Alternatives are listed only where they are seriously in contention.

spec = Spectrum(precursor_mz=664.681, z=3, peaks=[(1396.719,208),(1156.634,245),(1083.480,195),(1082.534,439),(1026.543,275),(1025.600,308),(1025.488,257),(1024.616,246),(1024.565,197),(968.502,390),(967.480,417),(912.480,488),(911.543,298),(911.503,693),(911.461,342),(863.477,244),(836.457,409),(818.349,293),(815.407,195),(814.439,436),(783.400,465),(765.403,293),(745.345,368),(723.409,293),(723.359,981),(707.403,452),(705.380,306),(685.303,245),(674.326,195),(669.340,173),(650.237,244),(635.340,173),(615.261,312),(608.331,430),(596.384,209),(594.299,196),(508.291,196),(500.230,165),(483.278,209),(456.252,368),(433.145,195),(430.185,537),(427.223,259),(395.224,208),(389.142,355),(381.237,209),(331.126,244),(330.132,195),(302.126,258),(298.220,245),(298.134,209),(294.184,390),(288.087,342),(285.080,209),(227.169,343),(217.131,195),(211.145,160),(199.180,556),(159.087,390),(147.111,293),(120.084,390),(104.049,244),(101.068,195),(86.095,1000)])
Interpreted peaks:
147.111 → y1
294.184 → y2
608.331 → y5
723.359 → y6
836.457 → y7
967.480 → y8
1082.534 → y9
596.384 → b6
707.403 → b8-NH3
199.180 → a2
331.126 → internal DSQ
86.095 → immonium L/I
120.084 → immonium F
Top candidate: LLALGQGAWDMIDSQVFK
Reliability: strong, 90%
Calculated monoisotopic mass: 1991.0186 Da
Matched intensity: 30%
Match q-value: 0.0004
Protein match: Negative elongation factor B (NELFB, Q8WX92)
Protein's organism: Homo sapiens
Neutral mass: 1991.021 Da

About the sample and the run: Species: Homo sapiens. The sample: material: induced pluripotent stem cells; strain: 32R1-P32. The digest was prepared with trypsin. Analysis was carried out on TripleTOF 5600.